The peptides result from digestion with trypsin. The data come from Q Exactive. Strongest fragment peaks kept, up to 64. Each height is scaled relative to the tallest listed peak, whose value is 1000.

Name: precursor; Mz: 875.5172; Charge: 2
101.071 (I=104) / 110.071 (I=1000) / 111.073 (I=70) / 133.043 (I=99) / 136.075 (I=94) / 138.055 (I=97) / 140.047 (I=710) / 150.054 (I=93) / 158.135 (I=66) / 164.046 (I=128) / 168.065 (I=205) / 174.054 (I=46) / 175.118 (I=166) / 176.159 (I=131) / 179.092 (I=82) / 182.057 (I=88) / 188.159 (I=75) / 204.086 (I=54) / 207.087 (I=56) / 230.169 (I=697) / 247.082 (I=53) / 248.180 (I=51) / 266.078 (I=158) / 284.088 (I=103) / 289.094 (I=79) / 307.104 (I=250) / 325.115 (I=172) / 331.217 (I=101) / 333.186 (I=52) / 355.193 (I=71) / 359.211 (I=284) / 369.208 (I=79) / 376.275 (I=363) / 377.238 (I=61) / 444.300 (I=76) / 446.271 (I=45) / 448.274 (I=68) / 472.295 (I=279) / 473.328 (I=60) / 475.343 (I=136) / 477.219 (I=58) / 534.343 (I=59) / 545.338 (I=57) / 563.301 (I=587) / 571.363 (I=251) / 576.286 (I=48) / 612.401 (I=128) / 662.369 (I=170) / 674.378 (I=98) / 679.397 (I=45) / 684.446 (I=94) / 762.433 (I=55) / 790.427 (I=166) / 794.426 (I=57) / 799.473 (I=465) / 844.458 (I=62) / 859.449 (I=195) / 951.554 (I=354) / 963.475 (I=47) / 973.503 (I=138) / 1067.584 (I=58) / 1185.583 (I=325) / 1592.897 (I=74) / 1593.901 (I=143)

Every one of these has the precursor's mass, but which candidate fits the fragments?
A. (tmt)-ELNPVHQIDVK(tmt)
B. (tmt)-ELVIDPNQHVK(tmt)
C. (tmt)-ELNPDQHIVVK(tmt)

Candidate B, (tmt)-ELVIDPNQHVK(tmt).

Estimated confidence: firm
Ion assignments:
ion	m/z
y1	376.275
y2	475.343
y3	612.401
y6	951.554
b1	359.211
b2	472.295
b3	571.363
b4	684.446
b5	799.473
a1	331.217
a2	444.300
internal PNQH	477.219
internal PNQHV	576.286
immonium Q	101.071
immonium H	110.071
tag ion	230.169
immonium H iso1	111.073